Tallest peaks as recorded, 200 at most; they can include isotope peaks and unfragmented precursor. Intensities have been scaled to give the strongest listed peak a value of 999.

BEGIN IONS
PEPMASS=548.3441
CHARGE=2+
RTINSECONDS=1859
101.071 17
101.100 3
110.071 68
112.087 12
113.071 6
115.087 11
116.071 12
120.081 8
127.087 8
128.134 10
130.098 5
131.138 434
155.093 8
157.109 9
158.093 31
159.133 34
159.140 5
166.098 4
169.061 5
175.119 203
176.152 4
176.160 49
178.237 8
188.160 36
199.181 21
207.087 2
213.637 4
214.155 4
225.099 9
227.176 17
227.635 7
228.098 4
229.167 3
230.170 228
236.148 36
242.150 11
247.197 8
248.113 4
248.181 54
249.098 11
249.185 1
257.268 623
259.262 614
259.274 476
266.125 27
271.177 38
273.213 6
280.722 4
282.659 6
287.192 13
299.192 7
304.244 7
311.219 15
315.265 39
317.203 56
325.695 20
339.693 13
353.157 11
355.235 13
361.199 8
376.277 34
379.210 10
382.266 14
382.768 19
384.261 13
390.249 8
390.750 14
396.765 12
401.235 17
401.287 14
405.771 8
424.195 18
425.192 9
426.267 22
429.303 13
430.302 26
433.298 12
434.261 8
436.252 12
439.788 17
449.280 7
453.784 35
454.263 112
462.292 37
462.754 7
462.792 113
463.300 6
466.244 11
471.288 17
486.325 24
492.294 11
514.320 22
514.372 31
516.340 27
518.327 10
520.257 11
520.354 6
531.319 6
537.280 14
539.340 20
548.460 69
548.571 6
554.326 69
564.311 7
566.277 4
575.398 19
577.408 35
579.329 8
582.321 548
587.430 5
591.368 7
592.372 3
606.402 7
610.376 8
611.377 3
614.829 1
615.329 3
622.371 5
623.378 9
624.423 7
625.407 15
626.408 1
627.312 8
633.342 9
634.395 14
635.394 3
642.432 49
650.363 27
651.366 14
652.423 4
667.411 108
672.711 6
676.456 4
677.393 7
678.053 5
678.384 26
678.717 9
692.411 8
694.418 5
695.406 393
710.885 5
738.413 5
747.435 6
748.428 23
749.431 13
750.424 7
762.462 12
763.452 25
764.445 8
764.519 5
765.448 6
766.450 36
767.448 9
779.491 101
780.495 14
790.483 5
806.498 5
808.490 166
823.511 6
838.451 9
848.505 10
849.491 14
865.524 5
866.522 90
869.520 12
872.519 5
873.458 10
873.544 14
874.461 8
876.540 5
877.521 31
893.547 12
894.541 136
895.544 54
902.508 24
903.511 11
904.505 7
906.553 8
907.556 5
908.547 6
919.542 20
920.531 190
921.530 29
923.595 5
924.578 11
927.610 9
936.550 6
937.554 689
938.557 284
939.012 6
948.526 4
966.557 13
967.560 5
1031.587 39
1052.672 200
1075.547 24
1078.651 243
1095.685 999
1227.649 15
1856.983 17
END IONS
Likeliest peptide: [TMT6plex]-SHQLLLR
Probability: 99%
Modified residues: a TMT 6/10/11-plex tag on the N-terminus
Elemental formula: C46[13C]4H87N14[15N]O12
Monoisotopic mass: 1094.6763 Da
Precursor error: -2.4 ppm
Backbone bonds with an ion: 6 of 6
Taxon: Bacillus subtilis
Observed mass: 1094.674 Da
Order not shown by the fragments: none
Matched peaks: 101.071 imm. Q, 110.071 imm. H, 112.087 imm. R-NH3, 128.134 reporter ion, 131.138 reporter ion, 157.109 y1-H2O, 158.093 y1-NH3, 175.119 y1, 230.170 cleaved tag, 271.177 y2-NH3, 317.203 b1, 339.693 b4-NH3^2, 355.235 internal QLL, 379.210 internal HQL, 384.261 y3-NH3, 390.249 y6^2, 401.287 y3, 426.267 a2, 436.252 b2-H2O, 454.263 b2, 492.294 internal HQLL, 514.372 y4, 539.340 parent-H2O^2, 554.326 a3, 564.311 b3-H2O, 582.321 b3, 625.407 y5-NH3, 626.408 y5-NH3+i, 642.432 y5, 667.411 a4, 677.393 b4-H2O, 678.384 b4-NH3, 695.406 b4, 762.462 y6-NH3, 779.491 y6, 780.495 a5, 790.483 b5-H2O, 808.490 b5, 1095.685 parent

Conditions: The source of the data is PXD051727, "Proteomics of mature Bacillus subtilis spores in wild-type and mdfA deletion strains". Origin (species): Bacillus subtilis PY79. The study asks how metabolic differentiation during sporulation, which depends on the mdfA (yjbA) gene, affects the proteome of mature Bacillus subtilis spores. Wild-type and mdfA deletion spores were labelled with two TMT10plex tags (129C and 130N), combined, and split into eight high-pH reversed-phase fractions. Conditions of this sample: strain: PY79; material: mature spores; extract: high pH reversed-phase peptide fraction; fraction: 6. enzyme=trypsin. Acquired on Orbitrap Fusion.